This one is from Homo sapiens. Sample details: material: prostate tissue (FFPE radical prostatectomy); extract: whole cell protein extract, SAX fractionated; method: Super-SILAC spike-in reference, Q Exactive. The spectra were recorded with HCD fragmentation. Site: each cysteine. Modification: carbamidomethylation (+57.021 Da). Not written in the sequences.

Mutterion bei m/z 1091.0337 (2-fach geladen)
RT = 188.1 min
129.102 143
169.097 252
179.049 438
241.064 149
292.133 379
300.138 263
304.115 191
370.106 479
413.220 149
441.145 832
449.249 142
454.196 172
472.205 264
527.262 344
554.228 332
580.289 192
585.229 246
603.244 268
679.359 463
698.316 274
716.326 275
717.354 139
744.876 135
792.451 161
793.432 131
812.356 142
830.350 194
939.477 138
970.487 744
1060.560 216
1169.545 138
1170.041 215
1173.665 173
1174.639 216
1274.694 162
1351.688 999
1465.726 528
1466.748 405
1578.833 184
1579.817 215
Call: SDTPAMLNPANVPTHLMVLC (90%)
Calculated mass: 2180.0428 Da; Matched intensity: 60%; Backbone bonds with an ion: 8 of 19; Protein match: Constitutive coactivator of PPAR-gamma-like protein 1 (FAM120A, Q9NZB2); Order not fixed by the main ion series: S1-T3, P4-A5, P9-V12, P13-V18
Peak annotations: internal-PA 169.097 | y1 179.049 | y2 292.133 | internal-PAM 300.138 | b3 304.115 | internal-PAML 413.220 | internal-PTHL 449.249 | b5-H2O 454.196 | b5 472.205 | internal-PAMLN 527.262 | internal-PTHLM 580.289 | b6-H2O 585.229 | b6 603.244 | internal-PTHLMV 679.359 | b7-H2O 698.316 | b7 716.326 | b8-H2O 812.356 | y17²⁺ 939.477 | y8 970.487 | y12 1351.688 | y13 1465.726